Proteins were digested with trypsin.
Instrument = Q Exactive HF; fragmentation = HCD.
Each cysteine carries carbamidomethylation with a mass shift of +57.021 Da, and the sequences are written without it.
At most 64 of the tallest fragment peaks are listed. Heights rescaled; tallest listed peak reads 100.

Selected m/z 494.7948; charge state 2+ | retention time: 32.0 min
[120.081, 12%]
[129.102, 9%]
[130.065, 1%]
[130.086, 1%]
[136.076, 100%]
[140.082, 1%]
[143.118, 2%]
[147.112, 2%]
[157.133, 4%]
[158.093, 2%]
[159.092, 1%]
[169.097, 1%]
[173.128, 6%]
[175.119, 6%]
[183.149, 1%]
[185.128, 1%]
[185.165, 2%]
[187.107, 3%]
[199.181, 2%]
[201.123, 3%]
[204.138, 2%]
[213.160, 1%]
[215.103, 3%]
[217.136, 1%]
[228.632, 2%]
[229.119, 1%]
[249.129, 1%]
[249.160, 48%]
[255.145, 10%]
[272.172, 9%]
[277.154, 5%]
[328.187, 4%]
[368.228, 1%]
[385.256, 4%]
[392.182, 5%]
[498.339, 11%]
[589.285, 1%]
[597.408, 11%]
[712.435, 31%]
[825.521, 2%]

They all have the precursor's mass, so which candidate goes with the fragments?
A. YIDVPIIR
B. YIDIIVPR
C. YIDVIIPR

C, namely YIDVIIPR. A count of matched b and y ions gives 7 for A, 7 for B and 9 for C.

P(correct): 99%
Peak identities:
- immonium Y, 136.076
- y1-NH3, 158.093
- y1, 175.119
- internal VI-CO, 185.165
- internal DV-CO, 187.107
- internal ID-CO, 201.123
- internal VI, 213.160
- internal DV, 215.103
- internal ID, 229.119
- a2, 249.160
- y2-NH3, 255.145
- y2, 272.172
- b2, 277.154
- internal IDV, 328.187
- y3-NH3, 368.228
- y3, 385.256
- b3, 392.182
- y4, 498.339
- y5, 597.408
- y6, 712.435
- y7, 825.521